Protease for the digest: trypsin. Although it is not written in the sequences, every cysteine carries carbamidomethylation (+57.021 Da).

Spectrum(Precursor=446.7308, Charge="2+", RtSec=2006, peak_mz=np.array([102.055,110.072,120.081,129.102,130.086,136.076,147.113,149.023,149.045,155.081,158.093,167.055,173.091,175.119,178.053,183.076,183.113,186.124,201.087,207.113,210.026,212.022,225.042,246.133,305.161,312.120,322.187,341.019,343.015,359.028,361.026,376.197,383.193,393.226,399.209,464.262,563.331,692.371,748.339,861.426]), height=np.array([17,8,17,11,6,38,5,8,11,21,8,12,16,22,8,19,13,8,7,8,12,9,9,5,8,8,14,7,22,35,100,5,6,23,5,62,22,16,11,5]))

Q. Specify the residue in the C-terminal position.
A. R, arginine.

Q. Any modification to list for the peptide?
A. No modification to report.

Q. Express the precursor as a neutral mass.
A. M = (m/z − 1.00728) × 2 = 891.447 Da.

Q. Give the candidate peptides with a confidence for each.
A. EAEVAAFR (prob. 0.99)

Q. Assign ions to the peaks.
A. {"102.055": "a_1", "120.081": "immonium F", "158.093": "y_1-NH3", "173.091": "a_2", "175.119": "y_1", "183.076": "b_2-H2O", "201.087": "b_2", "305.161": "y_2-NH3", "312.120": "b_3-H2O", "322.187": "y_2", "376.197": "y_3-NH3", "393.226": "y_3", "464.262": "y_4", "563.331": "y_5", "692.371": "y_6"}

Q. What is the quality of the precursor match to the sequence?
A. Computed m/z 446.7298, giving +2.3 ppm error.

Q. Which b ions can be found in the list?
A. b2.

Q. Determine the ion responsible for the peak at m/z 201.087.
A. The peak at m/z 201.087 comes from b_2, that is, the first 2 residues (EA), charge 1+.